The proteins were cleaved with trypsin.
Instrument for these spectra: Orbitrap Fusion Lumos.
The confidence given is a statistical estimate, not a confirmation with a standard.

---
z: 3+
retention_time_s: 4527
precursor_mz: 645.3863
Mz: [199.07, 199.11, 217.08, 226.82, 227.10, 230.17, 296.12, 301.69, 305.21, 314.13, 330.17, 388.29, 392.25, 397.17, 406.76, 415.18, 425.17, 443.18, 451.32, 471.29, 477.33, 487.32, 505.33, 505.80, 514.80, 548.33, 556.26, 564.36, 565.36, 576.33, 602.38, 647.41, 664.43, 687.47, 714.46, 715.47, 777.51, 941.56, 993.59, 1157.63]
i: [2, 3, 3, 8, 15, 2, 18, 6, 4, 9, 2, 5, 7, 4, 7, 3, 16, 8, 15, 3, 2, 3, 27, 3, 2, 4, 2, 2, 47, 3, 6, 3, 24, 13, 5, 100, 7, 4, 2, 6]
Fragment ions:
* 451.32 = y1 +K(+304.21)
* 565.36 = y2 +N
* 664.43 = y3 +V
* 777.51 = y4 +L
* 993.59 = y6 +SE
* 392.25 = b1 +(+304.21)-S
* 505.33 = b2 +L
* 602.38 = b3 +P
* 715.47 = b4 +L
* 941.56 = b6 +PE
* 1157.63 = b8 +SE
* 548.33 = y2-NH3
* 647.41 = y3-NH3
* 487.32 = b2-H2O
* 477.33 = a2
* 687.47 = a4
* 199.07 = ES-H2O internal
* 199.11 = PE-CO internal
* 217.08 = ES internal
* 227.10 = PE internal
* 296.12 = PES-H2O internal
* 314.13 = PES internal
* 330.17 = SEL internal
* 443.18 = PESE internal
* 556.26 = PESEL internal
* 305.21 = intact tag
First choice: (+304.21)-SLPLPESELVNK(+304.21) (very strong)
Mods: a TMTpro tag on the N-terminus and a TMTpro tag on K12 | Formula: C75[13C]14H150N16[15N]4O26 | Calculated mass: 1933.1381 Da | Explained intensity: 83% | Neutral mass: 1933.137 Da | Residues whose order the peaks leave open: P5-E6, S7-E8